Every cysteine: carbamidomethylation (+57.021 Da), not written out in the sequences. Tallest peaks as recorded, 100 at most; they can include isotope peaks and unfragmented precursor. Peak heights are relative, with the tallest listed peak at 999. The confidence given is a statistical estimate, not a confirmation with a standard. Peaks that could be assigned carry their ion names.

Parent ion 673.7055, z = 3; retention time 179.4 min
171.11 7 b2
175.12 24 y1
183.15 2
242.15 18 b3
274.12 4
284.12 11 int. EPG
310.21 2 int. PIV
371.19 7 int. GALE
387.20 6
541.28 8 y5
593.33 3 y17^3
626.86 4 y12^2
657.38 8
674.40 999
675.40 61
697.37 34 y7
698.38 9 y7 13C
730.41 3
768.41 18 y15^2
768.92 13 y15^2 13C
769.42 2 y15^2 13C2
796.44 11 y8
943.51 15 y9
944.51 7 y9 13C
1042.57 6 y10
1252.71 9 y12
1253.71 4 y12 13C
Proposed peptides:
- IGALEPGEPIVFVGVASAHR, confident
Modifications: none
Chemical formula: C92H147N25O26
Calculated monoisotopic mass: 2018.0949 Da
Cleavages seen: 10 of 19
Species: Pseudomonas putida
Measured neutral mass: 2018.095 Da
Residues the ladder does not order: I1-G2, L4-E5, P6-E8, P9-I10, G14-V15, A16-H19

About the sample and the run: The sample was prepared from Pseudomonas putida KT2440. Sample conditions: strain: PaW85 (KT2440 isogenic); material: whole cells; genotype: wild type; medium: M9 glucose + casamino acids; time: mid-log phase. The proteins were cleaved with trypsin. Spectrometer: LTQ Orbitrap XL.